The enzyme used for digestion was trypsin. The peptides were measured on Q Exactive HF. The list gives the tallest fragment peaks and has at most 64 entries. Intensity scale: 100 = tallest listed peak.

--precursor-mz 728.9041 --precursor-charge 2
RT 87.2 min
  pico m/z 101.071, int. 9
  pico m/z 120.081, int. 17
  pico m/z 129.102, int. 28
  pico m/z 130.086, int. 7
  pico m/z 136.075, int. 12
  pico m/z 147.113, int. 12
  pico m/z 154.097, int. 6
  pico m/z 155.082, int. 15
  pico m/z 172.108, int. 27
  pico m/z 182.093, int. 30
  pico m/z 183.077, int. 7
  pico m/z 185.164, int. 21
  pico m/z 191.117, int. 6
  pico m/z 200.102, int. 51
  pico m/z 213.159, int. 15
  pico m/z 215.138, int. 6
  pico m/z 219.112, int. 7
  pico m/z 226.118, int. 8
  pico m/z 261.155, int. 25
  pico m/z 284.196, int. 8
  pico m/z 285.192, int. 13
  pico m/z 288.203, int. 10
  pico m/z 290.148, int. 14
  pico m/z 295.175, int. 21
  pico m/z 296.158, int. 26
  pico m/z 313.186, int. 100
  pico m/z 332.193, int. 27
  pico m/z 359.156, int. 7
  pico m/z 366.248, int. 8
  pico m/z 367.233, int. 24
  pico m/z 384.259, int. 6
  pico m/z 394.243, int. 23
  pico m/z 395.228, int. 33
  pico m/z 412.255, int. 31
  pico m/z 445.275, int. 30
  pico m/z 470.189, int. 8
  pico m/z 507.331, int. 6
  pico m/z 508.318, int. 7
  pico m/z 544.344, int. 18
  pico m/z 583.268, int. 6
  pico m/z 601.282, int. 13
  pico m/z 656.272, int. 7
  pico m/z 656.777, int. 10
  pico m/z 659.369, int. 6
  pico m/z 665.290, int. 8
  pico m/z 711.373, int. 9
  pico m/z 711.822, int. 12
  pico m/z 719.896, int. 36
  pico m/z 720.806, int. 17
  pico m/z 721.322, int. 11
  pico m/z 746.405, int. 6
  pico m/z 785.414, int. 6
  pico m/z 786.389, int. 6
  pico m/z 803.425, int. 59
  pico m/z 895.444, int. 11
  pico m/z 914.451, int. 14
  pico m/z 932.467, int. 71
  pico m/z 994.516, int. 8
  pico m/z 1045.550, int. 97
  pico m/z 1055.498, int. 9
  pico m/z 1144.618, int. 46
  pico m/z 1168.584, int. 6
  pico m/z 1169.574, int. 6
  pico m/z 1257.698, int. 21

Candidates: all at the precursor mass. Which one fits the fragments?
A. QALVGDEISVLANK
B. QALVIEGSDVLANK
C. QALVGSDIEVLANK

Select B (QALVIEGSDVLANK). Ion types: b and y; matched: 11 for A, 15 for B and 11 for C.

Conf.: 0.99
Peaks accounted for:
147.113,y1
261.155,y2
332.193,y3
445.275,y4
544.344,y5
659.369,y6
746.405,y7
803.425,y8
932.467,y9
1045.550,y10
1144.618,y11
1257.698,y12
200.102,b2
313.186,b3
412.255,b4
129.102,y1-H2O
130.086,y1-NH3
785.414,y8-H2O
786.389,y8-NH3
914.451,y9-H2O
182.093,b2-H2O
183.077,b2-NH3
295.175,b3-H2O
296.158,b3-NH3
394.243,b4-H2O
395.228,b4-NH3
507.331,b5-H2O
508.318,b5-NH3
895.444,b9-H2O
994.516,b10-H2O
101.071,a1
172.108,a2
285.192,a3
384.259,a4
719.896,p-H2O++
185.164,int(LV-CO)
213.159,int(LV)
284.196,int(ALV)
359.156,int(GSDV)